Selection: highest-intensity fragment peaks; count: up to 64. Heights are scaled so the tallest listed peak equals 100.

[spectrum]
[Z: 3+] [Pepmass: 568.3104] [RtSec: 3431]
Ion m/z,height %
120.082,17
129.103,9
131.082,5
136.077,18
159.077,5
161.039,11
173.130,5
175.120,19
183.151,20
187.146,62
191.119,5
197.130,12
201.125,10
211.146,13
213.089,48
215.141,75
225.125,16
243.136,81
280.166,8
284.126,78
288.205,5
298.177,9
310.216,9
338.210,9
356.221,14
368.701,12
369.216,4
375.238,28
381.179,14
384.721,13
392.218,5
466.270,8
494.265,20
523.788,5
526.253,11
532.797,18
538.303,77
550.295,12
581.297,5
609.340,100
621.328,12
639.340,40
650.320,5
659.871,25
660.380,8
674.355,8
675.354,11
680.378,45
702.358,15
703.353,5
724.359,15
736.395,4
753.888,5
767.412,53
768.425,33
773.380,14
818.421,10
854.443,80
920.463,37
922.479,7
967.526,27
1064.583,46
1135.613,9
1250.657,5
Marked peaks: 175.12 is y1 +R; 288.21 is y2 +I; 375.24 is y3 +S; 538.30 is y4 +Y; 609.34 is y5 +A; 680.38 is y6 +A; 767.41 is y7 +S; 854.44 is y8 +S; 967.53 is y9 +L; 1064.58 is y10 +P; 532.80 is y10(2+); 1135.61 is y11 +A; 1250.66 is y12 +D; 674.36 is y13(2+) +P; 243.14 is b2 +EL; 356.22 is b3 +I; 639.34 is b6 +PDA; 736.40 is b7 +P; 523.79 is y10-18(2+); 225.13 is b2-18; 338.21 is b3-18; 550.30 is b5-18; 621.33 is b6-18; 215.14 is a2; 131.08 is internal-SA-28; 159.08 is internal-SA; 173.13 is internal-LS-28; 183.15 is internal-IP-28; 201.13 is internal-LS; 211.15 is internal-IP; 213.09 is internal-PD; 280.17 is internal-PLS-18; 284.13 is internal-PDA; 298.18 is internal-PLS; 369.22 is internal-APLS; 381.18 is internal-PDAP; 494.27 is internal-PDAPL; 581.30 is internal-PDAPLS; 136.08 is Y immonium
Shortlist:
  ELIPDAPLSSAAYSIR: 99%
Mods: none
Elemental formula: C76H123N19O25
Precursor mass error: +9.2 ppm
Matched intensity: 74%
Source protein: Protein FAM3B (FAM3B, P58499)
Taxon: Homo sapiens
Residues the ladder does not order: E1-L2

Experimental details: The origin of the sample is Homo sapiens. Ion dissociation was performed by HCD.